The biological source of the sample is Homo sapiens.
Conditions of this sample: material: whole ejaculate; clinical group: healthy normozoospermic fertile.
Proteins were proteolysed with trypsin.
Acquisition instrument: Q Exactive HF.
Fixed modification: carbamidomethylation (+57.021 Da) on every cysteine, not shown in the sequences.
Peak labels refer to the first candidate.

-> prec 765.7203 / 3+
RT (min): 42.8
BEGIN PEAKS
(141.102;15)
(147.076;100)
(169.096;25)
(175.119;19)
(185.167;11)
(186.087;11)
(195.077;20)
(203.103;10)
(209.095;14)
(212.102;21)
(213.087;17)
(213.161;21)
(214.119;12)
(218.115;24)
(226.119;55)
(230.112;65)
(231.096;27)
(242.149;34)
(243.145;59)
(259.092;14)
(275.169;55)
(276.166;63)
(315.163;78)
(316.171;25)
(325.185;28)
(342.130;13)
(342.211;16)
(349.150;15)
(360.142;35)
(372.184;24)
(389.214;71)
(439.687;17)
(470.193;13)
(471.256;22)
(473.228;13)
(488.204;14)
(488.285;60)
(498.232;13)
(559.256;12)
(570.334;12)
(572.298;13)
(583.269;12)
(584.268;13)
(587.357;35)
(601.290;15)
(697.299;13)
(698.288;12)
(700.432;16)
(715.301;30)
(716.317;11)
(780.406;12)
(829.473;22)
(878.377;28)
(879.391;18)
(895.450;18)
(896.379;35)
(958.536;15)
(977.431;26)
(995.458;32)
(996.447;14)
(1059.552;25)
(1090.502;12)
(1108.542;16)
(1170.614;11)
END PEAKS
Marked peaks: 147.076 (y1); 275.169 (y2); 389.214 (y3); 488.285 (y4); 587.357 (y5); 700.432 (y6); 829.473 (y7); 958.536 (y8); 1059.552 (y9); 230.112 (b2); 559.256 (b6); 896.379 (b9); 995.458 (b10); 1108.542 (b11); 372.184 (y3-NH3); 471.256 (y4-NH3); 570.334 (y5-NH3); 342.211 (y6-NH3++); 1170.614 (y10-NH3); 212.102 (b2-H2O); 213.087 (b2-NH3); 715.301 (b8-H2O); 878.377 (b9-H2O); 977.431 (b10-H2O); 1090.502 (b11-H2O); 185.167 (int VL-CO); 186.087 (int QG); 203.103 (int TE-CO); 213.161 (int VL); 214.119 (int VN); 231.096 (int TE); 242.149 (int LQ); 243.145 (int NK); 259.092 (int EE); 342.130 (int TEE-H2O); 360.142 (int TEE); 473.228 (int TEEL)
Sequences that fit:
1) TQGGSQSSYVLQTEELVVNKQ [high]
Error: +0.0 ppm
Share of listed intensity explained: 64%
Bonds covered: 14 of 20
Protein match: Semenogelin-2 (SEMG2, Q02383)
Species: Homo sapiens
Measured neutral mass: 2294.139 Da
Residues whose order the peaks leave open: T1-Q2, G3-Q6, S7-Y9